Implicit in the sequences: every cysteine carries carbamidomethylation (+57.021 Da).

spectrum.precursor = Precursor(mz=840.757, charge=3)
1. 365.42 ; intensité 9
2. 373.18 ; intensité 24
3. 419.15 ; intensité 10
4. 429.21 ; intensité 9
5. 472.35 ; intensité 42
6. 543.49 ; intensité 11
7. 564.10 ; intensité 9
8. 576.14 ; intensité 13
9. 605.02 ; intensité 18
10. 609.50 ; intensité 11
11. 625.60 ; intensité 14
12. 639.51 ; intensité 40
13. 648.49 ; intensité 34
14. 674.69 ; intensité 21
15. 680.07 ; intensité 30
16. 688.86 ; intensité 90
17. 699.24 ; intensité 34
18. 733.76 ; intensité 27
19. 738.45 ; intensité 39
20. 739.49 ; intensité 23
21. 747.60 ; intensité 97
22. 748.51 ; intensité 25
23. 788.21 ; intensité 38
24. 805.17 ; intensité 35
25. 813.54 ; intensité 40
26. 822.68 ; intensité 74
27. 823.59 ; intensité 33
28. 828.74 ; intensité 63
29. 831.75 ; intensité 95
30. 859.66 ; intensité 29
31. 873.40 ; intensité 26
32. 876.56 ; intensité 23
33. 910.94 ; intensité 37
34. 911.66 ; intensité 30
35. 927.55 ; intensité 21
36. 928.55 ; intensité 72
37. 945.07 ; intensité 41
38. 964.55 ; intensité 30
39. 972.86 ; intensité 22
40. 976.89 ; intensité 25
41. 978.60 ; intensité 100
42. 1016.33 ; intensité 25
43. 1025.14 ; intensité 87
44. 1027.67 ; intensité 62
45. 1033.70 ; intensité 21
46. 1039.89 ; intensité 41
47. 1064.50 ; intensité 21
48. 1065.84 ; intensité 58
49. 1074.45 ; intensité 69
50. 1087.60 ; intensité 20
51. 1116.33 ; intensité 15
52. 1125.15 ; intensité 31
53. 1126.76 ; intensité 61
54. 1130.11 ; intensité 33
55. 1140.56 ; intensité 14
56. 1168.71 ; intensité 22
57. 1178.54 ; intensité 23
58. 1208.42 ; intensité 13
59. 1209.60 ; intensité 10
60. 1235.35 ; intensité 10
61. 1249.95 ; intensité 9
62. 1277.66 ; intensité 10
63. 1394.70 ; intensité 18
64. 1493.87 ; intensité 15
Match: DLSNAGAHVVDESVVVDNNIVTSR(+10.01), near certain, 99%
Modified residues: a heavy SILAC label on R24
Formula: C98[13C]6H172N28[15N]4O40
Calculated mass: 2519.2491 Da
Explained intensity: 47%
Bonds covered: 13 of 23
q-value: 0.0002
Species: Staphylococcus aureus
Neutral mass: 2519.249 Da
Order taken from the database: D1-V9, D11-E12, N19-I20
What each peak is: 373.18 = y3 +TSR(+10.01), 472.35 = y4 +V, 813.54 = y7 +NNI, 928.55 = y8 +D, 1027.67 = y9 +V, 1126.76 = y10 +V, 564.10 = y10^2, 828.74 = y15^2, 964.55 = b10, 605.02 = b12^2 +DE, 648.49 = b13^2 +S, 1394.70 = b14 +V, 1493.87 = b15 +V, 747.60 = b15^2, 911.66 = b18^2 +VDN, 1025.14 = b20^2 +NI, 1074.45 = b21^2 +V, 1125.15 = b22^2 +T, 1168.71 = b23^2 +S, 1277.66 = b13-H2O, 639.51 = b13-H2O^2, 688.86 = b14-H2O^2, 1116.33 = b22-H2O^2, 738.45 = b15-H2O^2 or a8

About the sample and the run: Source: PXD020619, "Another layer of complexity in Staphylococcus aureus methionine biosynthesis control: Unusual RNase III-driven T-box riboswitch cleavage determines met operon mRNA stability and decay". Organism(s): Staphylococcus aureus subsp. aureus str. Newman. The digest was prepared with trypsin. Fragment masses are of low resolution, good to about 0.5 m/z.